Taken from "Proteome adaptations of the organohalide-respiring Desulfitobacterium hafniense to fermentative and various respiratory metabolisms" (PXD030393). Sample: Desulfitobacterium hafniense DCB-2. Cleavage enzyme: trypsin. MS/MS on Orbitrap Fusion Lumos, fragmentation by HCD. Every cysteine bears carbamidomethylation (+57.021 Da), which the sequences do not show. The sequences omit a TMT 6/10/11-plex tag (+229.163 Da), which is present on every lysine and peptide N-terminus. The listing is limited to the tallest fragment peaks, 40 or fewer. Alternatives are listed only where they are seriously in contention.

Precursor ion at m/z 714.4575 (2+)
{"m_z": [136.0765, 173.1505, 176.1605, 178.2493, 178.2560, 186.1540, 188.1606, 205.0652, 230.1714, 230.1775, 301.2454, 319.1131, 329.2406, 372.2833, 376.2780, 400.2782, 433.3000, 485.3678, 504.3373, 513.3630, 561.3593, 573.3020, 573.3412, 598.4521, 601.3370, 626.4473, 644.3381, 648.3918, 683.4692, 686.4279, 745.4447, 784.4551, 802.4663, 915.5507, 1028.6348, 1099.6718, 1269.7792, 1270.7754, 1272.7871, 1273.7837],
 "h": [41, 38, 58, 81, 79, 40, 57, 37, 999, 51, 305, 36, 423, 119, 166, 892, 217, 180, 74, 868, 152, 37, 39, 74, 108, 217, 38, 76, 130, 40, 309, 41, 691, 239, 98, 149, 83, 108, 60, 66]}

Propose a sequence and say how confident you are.
  VALIGPSGAGK - 99%

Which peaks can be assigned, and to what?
[(230.1714, "tag ion"), (400.2782, "b2"), (513.3630, "b3"), (802.4663, "y7"), (329.2406, "b1"), (745.4447, "y6"), (301.2454, "a1"), (915.5507, "y8"), (433.3000, "y2"), (626.4473, "b4"), (485.3678, "a3"), (376.2780, "y1"), (561.3593, "y4"), (1099.6718, "y10"), (683.4692, "b5"), (372.2833, "a2"), (1028.6348, "y9"), (648.3918, "y5"), (504.3373, "y3"), (598.4521, "a4"), (784.4551, "y7-18")]